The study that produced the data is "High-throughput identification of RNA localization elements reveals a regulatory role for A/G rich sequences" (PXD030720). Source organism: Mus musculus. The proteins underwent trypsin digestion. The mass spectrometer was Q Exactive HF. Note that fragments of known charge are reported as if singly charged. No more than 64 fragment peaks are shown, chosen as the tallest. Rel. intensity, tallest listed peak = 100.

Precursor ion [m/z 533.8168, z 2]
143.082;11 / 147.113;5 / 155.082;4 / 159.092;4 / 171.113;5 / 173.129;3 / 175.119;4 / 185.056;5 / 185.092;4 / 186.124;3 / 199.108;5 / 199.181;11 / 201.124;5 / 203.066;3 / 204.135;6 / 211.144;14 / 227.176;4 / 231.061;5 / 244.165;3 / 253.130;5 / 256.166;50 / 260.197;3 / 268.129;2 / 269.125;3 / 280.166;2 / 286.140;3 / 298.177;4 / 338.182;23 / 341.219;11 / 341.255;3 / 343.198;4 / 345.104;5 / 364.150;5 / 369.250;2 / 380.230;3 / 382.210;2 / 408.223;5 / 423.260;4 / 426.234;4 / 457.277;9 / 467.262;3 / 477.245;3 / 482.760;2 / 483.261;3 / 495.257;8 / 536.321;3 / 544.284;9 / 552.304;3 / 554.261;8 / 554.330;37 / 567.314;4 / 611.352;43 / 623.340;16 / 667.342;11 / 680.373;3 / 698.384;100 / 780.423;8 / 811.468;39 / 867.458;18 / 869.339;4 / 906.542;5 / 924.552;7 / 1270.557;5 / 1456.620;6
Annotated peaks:
ion	m/z
b_2	143.082
y_1	147.113
GP internal	155.082
LS-CO internal	173.129
y_2-H2O	186.124
LL-CO internal	199.181
LS internal	201.124
y_2	204.135
LL internal	227.176
b_3	256.166
a_4	341.255
y_4-NH3	343.198
b_4	369.250
PPGVG internal	408.223
y_5	457.277
y_6	554.330
y_7	611.352
y_8-H2O	680.373
y_8	698.384
y_9	811.468
y_10-H2O	906.542
y_10	924.552
Proposed peptide: AALLSGPPGVGK
Conf.: 99%
Elemental formula: C48H83N13O14 | Calculated monoisotopic mass: 1065.6182 Da | Precursor error: +0.8 ppm | Explained intensity: 60% | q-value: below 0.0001 | Protein match: Replication factor C subunit 1 (Rfc1, P35601) | Location: 630-641 | Species: Mus musculus | Precursor neutral mass: 1065.619 Da | Order not fixed by the main ion series: P8-V10